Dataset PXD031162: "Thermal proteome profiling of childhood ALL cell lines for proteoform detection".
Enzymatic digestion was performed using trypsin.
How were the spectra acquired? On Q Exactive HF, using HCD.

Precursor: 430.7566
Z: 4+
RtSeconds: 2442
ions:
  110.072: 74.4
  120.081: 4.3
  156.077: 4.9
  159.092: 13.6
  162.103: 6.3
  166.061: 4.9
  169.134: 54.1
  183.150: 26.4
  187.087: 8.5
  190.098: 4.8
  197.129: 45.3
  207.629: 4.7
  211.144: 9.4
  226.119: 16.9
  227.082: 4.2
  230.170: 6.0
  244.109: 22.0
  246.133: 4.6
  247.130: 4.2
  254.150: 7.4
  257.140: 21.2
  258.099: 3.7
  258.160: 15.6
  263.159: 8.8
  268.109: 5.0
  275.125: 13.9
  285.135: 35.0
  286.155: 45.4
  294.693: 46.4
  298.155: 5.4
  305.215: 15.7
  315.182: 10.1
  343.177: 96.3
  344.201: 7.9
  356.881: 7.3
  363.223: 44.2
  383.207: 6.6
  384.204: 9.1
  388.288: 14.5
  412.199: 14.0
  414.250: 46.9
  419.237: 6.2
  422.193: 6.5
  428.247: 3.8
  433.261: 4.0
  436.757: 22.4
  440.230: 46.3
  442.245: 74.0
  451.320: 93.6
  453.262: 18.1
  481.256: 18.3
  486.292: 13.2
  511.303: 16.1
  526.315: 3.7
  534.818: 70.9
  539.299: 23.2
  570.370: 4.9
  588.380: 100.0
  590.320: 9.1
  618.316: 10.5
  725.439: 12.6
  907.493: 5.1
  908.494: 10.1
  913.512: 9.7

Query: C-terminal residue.
That is lysine (K).

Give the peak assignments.
588.380 -> y2, 343.177 -> b3, 451.320 -> y1, 110.072 -> H immonium, 442.245 -> b4, 534.818 -> y6++, 169.134 -> int. VP-CO, 414.250 -> a4, 294.693 -> y2++, 440.230 -> int. WGVP, 286.155 -> b2, 197.129 -> int. VP, 363.223 -> y3++, 285.135 -> int. FH, 183.150 -> int. PI-CO, 539.299 -> b5, 436.757 -> y4++, 244.109 -> int. WG, 257.140 -> int. FH-CO, 481.256 -> int. PVFH, 511.303 -> a5, 305.215 -> cleaved tag, 258.160 -> a2, 275.125 -> int. HH, 159.092 -> W immonium, 486.292 -> y5++, 725.439 -> y3, 618.316 -> int. PVFHH, 315.182 -> a3, 211.144 -> int. PI, 384.204 -> int. VFH, 254.150 -> int. GVP, 356.881 -> y6+++, 422.193 -> int. FHH, 570.370 -> y2-H2O, 120.081 -> F immonium, 247.130 -> int. HH-CO, 428.247 -> y4-NH3++

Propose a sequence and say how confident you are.
VWGVPIPVFHHK(tmtpro) (confidence 0.99)

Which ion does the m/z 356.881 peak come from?
The m/z 356.881 peak is y6+++, meaning the last 6 residues (PVFHHK), charge 3+.

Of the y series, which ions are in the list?
y1, y2, y3, y4, y5 and y6.

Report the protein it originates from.
Isoleucine--tRNA ligase, mitochondrial (IARS2, Q9NSE4), residues 527 to 538.